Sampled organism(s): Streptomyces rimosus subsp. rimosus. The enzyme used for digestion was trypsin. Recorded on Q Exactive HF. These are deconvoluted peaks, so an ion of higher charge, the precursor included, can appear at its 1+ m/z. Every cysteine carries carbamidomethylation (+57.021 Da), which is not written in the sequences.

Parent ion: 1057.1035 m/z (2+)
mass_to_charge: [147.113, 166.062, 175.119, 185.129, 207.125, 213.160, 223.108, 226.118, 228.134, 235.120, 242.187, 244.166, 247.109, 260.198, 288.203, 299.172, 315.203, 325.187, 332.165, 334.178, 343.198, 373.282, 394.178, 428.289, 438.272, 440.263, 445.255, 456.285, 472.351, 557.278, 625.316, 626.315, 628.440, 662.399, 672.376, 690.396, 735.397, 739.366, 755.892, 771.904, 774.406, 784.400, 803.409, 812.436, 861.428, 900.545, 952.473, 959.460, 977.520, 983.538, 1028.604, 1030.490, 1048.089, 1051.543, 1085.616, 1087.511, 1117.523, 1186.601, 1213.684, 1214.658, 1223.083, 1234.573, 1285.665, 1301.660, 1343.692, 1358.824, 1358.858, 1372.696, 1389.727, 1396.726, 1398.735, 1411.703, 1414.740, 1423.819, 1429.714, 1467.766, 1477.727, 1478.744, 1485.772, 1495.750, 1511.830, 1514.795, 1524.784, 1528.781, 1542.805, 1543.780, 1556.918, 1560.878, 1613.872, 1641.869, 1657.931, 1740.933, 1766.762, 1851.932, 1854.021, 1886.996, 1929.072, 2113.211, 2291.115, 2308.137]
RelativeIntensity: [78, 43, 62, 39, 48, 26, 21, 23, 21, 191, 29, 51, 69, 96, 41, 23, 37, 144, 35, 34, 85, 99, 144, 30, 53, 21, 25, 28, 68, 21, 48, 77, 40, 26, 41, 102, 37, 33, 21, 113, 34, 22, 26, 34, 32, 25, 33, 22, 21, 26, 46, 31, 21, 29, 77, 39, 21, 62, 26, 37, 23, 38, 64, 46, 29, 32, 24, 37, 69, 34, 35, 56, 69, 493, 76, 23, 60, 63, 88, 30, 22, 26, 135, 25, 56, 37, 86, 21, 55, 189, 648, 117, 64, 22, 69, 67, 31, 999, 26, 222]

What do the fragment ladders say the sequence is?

From precursor m/z 1057.1035 and charge 2+, the neutral mass comes to 2112.192 Da.

y ladder (C-terminus first), start = water + proton (19.018):
y1 147.113: +128.095 = K
y2 260.198: +113.085 = L/I
y3 373.282: +113.084 = L/I
y4 472.351: +99.069 = V
y? 628.440: +156.089 = a gap that could be R, or G + V
y? 1213.684: +585.244 = a stretch that the mass alone does not identify
y? 1423.819: +210.135 = a gap that could be L/I + P
y? 1560.878: +137.059 = H
y? 1657.931: +97.053 = P
y? 1929.072: +271.141 = a gap that could be D + R
MH+ exceeds the last y ion by 184.13, corresponding to a gap that could be A + L/I

b-ion series, N-terminus onward, starting at 1.007 (a proton):
b2 185.129: +184.122 = a gap that could be A + L/I
b4 343.198: +158.069 = a gap that could be A + S, or G + T
b5 456.285: +113.087 = L/I
b7 690.396: +234.111 = a gap that could be A + Y, or F + S, or H + P
b? 1085.616: +395.220 = a stretch that the mass alone does not identify
b? 1214.658: +129.042 = E
b? 1343.692: +129.034 = E
b? 1414.740: +71.048 = A
b? 1485.772: +71.032 = A
b? 1542.805: +57.033 = G
b? 1641.869: +99.064 = V
b? 1740.933: +99.064 = V
b? 1854.021: +113.088 = L/I
From the end of the b ladder to the whole peptide (MH+, less water): 241.17 = a gap that could be K + L/I

From b 1085.616, y 1213.684 and the neutral mass: 185.09 = a gap that could be A + N, or G + Q

Partial sequence: <gap 184.122><gap 158.069>LPH<gap 210.135><gap 185.09>EEAAGVVLLK. L = Leu or Ile.

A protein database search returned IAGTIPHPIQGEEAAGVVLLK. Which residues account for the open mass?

184.122: IA, 184.121 by calculation
158.069: GT, 158.069 by calculation
210.135: PI, 210.137 by calculation
185.09: QG, 185.080 by calculation
Whole peptide: calculated 2112.194 Da, measured 2112.192.

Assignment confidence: secure, 99%
Annotation:
- y1, 147.113
- y2, 260.198
- y3, 373.282
- y4, 472.351
- y6, 628.440
- y12, 1213.684
- y14, 1423.819
- y15, 1560.878
- y16, 1657.931
- y19, 1929.072
- b2, 185.129
- b4, 343.198
- b5, 456.285
- b7, 690.396
- b11, 1085.616
- b12, 1214.658
- b13, 1343.692
- b14, 1414.740
- b15, 1485.772
- b16, 1542.805
- b16 2+, 771.904
- b17, 1641.869
- b18, 1740.933
- b19, 1854.021
- y2-H2O, 242.187
- b4-H2O, 325.187
- b5-H2O, 438.272
- b14-H2O, 1396.726
- b15-H2O, 1467.766
- b16-H2O, 1524.784
- b17-H2O 2+, 812.436
- a4, 315.203
- a5, 428.289
- a7, 662.399
- a16, 1514.795
- a17, 1613.872
- parent, 2113.211
- PH-CO internal, 207.125
- VL internal, 213.160
- AGV internal, 228.134
- PH internal, 235.120
- IQG internal, 299.172
- IPHP internal, 445.255